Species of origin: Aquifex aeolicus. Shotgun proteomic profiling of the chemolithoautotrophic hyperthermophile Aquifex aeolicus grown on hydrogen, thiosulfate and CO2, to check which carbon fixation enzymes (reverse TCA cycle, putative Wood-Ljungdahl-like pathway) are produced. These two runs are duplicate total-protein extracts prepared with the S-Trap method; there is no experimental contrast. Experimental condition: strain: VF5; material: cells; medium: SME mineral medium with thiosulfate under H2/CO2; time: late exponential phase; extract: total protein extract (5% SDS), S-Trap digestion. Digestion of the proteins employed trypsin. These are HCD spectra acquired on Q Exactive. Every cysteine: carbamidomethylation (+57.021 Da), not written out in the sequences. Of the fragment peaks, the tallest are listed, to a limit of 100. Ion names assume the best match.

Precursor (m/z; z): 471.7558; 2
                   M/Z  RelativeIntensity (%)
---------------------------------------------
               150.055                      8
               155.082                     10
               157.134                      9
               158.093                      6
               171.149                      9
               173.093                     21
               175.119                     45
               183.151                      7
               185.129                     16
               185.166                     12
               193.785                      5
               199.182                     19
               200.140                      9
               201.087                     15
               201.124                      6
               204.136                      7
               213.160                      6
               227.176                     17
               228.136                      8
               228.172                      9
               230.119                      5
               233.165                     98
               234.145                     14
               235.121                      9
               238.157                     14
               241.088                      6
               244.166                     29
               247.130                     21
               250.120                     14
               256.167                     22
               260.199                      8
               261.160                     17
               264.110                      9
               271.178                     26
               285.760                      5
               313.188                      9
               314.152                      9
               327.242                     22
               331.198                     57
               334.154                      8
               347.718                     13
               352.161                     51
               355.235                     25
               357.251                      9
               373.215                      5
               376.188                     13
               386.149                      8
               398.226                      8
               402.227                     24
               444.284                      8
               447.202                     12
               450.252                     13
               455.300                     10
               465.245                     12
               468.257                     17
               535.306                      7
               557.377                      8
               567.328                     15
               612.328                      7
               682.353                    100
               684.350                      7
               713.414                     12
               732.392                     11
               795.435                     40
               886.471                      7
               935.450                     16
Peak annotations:
a2 233.165
y2 234.145
b2 261.160
y3-H2O 313.188
y3 331.198
internal DVH 352.161
b3 376.188
y7++ 398.226
y4-H2O 450.252
internal LDVH 465.245
y4 468.257
y5 567.328
y6 682.353
y7 795.435
Top hit: FLDVHPSK
Match confidence: secure
Mods: none
Molecular formula: C44H67N11O12
Precursor error: -0.0 ppm
Matched intensity: 42%
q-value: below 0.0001
Observed mass: 941.497 Da
Stretches of unproven order: S7-K8